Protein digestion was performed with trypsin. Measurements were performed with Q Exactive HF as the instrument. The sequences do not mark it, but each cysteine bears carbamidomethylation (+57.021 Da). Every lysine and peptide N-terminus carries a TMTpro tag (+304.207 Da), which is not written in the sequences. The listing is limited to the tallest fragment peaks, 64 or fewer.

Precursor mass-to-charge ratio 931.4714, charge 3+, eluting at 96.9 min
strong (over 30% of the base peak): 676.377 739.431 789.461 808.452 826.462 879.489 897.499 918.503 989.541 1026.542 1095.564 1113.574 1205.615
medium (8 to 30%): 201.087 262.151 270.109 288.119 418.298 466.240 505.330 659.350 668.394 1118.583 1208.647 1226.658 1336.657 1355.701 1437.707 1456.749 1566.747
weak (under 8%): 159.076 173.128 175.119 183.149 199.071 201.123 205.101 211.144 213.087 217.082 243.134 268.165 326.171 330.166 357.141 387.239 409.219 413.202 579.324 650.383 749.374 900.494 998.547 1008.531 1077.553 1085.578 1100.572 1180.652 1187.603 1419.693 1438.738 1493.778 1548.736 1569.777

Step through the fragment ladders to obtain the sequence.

Precursor m/z 931.4714, charge 3+, neutral mass 2791.392 Da.

Series: y; read from: C-terminus; start: water plus a proton (19.018):
y1 175.119: +156.101 = R
y2 262.151: +87.032 = S
y3 409.219: +147.068 = F
y4 466.240: +57.021 = G
y5 579.324: +113.084 = L/I
y6 676.377: +97.053 = P
y7 789.461: +113.084 = L/I
y8 918.503: +129.042 = E
y9 989.541: +71.038 = A
y10 1118.583: +129.042 = E
y11 1205.615: +87.032 = S
y12 1336.657: +131.042 = M
y13 1437.707: +101.050 = T
y14 1566.747: +129.040 = E
From the final y ion to the full peptide (MH+): 1225.65 = unidentified residues

Stepping through the b ions from the N-terminus, beginning from a proton (1.007):
b1 418.298: +417.291 = L/I with the terminal +304.21
b2 505.330: +87.032 = S
b3 668.394: +163.064 = Y
b4 739.431: +71.037 = A
b5 826.462: +87.031 = S
b6 897.499: +71.037 = A
b7 1026.542: +129.043 = E
b8 1113.574: +87.032 = S
b9 1226.658: +113.084 = L/I
b10 1355.701: +129.043 = E
b11 1456.749: +101.048 = T

The match is the peptide LSYASAESLETMSEAELPLGFSR. Its calculated mass is 2791.391 Da. The masses do not tell L from I, so that choice is not read from the ladders.

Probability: 0.99
Identified fragments: y6 = 676.377 | b8-H2O = 1095.564 | b7 = 1026.542 | y11 = 1205.615 | b8 = 1113.574 | b4 = 739.431 | y9 = 989.541 | y7 = 789.461 | b5 = 826.462 | b6-H2O = 879.489 | b5-H2O = 808.452 | b6 = 897.499 | y8 = 918.503 | b9-H2O = 1208.647 | y10 = 1118.583 | y13 = 1437.707 | b10 = 1355.701 | y12 = 1336.657 | b3 = 668.394 | b9 = 1226.658 | b11 = 1456.749 | y14 = 1566.747 | y6-NH3 = 659.350 | y2 = 262.151 | b1 = 418.298 | y4 = 466.240 | b2 = 505.330 | internal SAE = 288.119 | internal SAE-H2O = 270.109 | internal AE = 201.087 | b11-H2O = 1438.738 | y1 = 175.119 | internal SL-CO = 173.128 | internal SL = 201.123 | internal LE = 243.134 | internal ES-H2O = 199.071 | y14-H2O = 1548.736 | y11-H2O = 1187.603 | internal ES = 217.082 | a8 = 1085.578 | b3-H2O = 650.383 | b7-H2O = 1008.531 | internal ESL = 330.166 | internal LP-CO = 183.149 | y10-H2O = 1100.572 | internal PLG = 268.165 | b12-H2O = 1569.777 | a7 = 998.547 | y8-H2O = 900.494 | y5 = 579.324 | y13-H2O = 1419.693 | internal AS = 159.076 | y3 = 409.219 | internal LP = 211.144